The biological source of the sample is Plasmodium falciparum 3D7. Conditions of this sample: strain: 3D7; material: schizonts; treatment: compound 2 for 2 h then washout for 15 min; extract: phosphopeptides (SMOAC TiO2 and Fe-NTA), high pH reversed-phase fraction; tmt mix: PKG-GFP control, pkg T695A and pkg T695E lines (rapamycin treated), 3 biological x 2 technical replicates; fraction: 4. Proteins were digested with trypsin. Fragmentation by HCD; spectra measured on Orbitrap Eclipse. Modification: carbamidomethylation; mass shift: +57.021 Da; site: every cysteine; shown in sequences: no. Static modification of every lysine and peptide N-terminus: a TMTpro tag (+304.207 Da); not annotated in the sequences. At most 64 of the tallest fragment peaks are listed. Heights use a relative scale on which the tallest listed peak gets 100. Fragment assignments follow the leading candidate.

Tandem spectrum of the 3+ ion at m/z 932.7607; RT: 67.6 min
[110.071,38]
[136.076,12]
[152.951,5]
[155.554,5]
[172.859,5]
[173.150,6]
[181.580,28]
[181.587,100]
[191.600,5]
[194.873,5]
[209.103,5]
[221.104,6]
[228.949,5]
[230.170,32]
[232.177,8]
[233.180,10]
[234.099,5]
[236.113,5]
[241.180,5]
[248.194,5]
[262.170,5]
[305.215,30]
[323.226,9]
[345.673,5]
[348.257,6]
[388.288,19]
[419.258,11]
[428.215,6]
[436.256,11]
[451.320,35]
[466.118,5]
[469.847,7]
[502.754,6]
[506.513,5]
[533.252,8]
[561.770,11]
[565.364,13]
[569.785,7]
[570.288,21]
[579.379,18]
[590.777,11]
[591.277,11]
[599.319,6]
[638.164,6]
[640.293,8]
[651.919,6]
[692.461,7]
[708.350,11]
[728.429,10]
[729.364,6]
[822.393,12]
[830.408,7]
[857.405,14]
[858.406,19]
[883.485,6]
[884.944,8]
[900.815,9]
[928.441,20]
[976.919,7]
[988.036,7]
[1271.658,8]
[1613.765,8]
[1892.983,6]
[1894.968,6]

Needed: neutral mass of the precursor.
It comes to 2795.260 Da, via (m/z − 1.00728) × 3.

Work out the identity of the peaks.
451.320 -> y1 +K, 579.379 -> y2 +Q, 692.461 -> y3 +I, 436.256 -> b1 +M, 599.319 -> b2 +Y, 857.405 -> b4 +EE, 928.441 -> b5 +A, 533.252 -> b6++ +H, 561.770 -> b7++ +G, 428.215 -> int. EGIQ, 110.071 -> immonium H, 136.076 -> immonium Y, 305.215 -> intact tag

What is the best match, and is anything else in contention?
MYEEAHGGVS[Phospho]NDDEEGIQK
How sure: very strong

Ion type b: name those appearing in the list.
b1, b2, b4, b5, b6 and b7.

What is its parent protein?
HECT-type E3 ubiquitin transferase (PF3D7_0704600, C0H4K6), residues 3303 to 3321.